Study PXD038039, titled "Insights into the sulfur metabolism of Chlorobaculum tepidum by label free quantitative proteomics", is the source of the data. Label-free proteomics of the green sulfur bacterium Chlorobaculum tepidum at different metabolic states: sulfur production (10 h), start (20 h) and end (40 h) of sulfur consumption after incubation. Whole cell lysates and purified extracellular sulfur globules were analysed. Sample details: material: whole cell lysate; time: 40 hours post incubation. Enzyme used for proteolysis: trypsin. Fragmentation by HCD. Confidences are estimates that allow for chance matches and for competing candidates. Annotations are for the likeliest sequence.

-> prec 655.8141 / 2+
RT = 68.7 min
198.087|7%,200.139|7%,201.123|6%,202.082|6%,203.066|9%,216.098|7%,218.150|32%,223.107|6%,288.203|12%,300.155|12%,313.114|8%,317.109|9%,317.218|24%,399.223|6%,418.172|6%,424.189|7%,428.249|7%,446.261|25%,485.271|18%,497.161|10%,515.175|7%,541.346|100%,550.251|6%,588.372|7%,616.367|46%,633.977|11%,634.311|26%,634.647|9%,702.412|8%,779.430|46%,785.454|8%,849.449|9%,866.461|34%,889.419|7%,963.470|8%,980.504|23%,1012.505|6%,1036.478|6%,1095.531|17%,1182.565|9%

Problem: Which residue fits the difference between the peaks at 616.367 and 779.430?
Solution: The spacing of 163.063 matches tyrosine (Y), whose residue mass is 163.063.

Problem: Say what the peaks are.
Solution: 198.087 (b3-18), 200.139 (y2-18), 201.123 (y2-17), 202.082 (internal NS), 203.066 (internal SD), 216.098 (b3), 218.150 (y2), 300.155 (internal GIE), 313.114 (b4-18), 317.109 (internal SDN), 317.218 (y3), 399.223 (internal GIEV), 428.249 (y4-18), 446.261 (y4), 515.175 (b6-17), 616.367 (y6), 779.430 (y7), 866.461 (y8), 963.470 (y9-17), 980.504 (y9), 1095.531 (y10), 1182.565 (y11)

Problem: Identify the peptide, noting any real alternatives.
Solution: {"GASDNSYGIEVAK": "99%"}

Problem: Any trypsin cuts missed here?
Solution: No, none.